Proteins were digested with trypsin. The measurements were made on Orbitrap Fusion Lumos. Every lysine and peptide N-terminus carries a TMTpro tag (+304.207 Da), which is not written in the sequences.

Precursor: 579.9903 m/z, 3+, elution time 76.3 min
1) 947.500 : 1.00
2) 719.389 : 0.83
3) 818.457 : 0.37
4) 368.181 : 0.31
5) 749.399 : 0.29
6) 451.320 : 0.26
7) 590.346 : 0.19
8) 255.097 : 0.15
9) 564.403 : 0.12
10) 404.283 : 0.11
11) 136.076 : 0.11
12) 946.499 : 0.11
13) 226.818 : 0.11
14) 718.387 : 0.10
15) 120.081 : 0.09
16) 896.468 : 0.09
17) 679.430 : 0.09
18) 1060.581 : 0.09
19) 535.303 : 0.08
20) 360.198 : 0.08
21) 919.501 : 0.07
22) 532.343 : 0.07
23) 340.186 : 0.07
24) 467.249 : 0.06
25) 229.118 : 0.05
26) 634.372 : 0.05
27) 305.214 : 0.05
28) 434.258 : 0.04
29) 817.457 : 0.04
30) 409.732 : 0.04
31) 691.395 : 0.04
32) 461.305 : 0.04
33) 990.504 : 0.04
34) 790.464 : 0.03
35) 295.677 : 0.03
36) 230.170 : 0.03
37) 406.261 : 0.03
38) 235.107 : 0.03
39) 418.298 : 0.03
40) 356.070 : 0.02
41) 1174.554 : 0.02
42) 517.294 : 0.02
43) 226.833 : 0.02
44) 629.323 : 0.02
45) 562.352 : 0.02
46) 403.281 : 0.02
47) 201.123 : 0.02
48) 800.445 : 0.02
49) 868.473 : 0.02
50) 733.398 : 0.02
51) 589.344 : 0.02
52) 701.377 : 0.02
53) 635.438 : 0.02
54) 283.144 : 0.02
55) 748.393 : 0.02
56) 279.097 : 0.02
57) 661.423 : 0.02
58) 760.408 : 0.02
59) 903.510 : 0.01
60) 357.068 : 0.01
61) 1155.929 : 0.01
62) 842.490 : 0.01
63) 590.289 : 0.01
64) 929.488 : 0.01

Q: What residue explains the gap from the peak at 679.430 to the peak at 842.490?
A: The step is 163.060; tyrosine (Y) has residue mass 163.063 and matches it.

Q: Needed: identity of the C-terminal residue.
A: Lysine, written K.

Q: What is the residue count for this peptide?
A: Peptide length = 9 residues.

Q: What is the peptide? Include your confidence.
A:
1. ETVDFYDLK (99%)

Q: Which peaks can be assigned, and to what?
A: {"120.081": "immonium F", "136.076": "immonium Y", "305.214": "cleaved tag", "406.261": "a1", "434.258": "b1", "451.320": "y1", "517.294": "b2-H2O", "535.303": "b2", "564.403": "y2", "634.372": "b3", "661.423": "y3-H2O", "679.430": "y3", "749.399": "b4", "842.490": "y4", "868.473": "a5", "896.468": "b5", "1174.554": "b7"}